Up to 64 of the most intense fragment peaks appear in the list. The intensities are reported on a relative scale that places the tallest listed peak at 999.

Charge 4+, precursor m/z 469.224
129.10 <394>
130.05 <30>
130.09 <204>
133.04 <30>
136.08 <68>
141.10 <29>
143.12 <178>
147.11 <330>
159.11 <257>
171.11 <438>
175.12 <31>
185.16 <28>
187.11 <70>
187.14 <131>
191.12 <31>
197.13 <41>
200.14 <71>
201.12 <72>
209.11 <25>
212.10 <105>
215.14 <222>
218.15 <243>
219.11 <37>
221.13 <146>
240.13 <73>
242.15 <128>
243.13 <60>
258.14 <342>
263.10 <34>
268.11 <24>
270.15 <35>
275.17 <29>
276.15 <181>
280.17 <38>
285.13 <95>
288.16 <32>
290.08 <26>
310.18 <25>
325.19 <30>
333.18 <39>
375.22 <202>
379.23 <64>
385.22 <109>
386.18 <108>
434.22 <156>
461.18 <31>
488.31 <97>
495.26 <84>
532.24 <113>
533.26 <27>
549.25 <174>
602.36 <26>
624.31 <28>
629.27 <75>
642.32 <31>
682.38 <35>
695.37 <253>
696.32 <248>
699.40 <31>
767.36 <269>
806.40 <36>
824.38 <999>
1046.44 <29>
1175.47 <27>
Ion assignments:
| m/z | ion |
|---|---|
| 129.10 | y1-H2O |
| 130.09 | y1-NH3 |
| 133.04 | imm C(cam) |
| 147.11 | y1 |
| 221.13 | a2 |
| 258.14 | y2-H2O |
| 276.15 | y2 |
| 325.19 | internal-PNL |
| 375.22 | y3 |
| 386.18 | b3 |
| 461.18 | internal-GDKC(cam) |
| 488.31 | y4 |
| 602.36 | y5 |
| 629.27 | b6 |
| 682.38 | y6-NH3 |
| 699.40 | y6 |
| 1046.44 | b9 |
| 1175.47 | b10 |
What it could be: {"TFHAGDKC(cam)EEPNLVEK": "almost certain, 99%"}
Explained intensity: 30%
Bond coverage: 9 of 15
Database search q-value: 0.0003
Protein match: Elongation factor P (efp, P56004)
Protein positions: 54-69
Neutral mass: 1872.867 Da
Residues the ladder does not order: T1-H3, A4-D6, K7-E9

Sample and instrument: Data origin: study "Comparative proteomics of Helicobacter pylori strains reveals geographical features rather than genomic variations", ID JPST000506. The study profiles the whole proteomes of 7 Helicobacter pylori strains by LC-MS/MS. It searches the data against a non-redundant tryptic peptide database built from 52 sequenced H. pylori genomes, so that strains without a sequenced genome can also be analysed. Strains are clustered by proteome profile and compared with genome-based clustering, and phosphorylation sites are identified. Sample details: organism: Helicobacter pylori. The protease used was trypsin.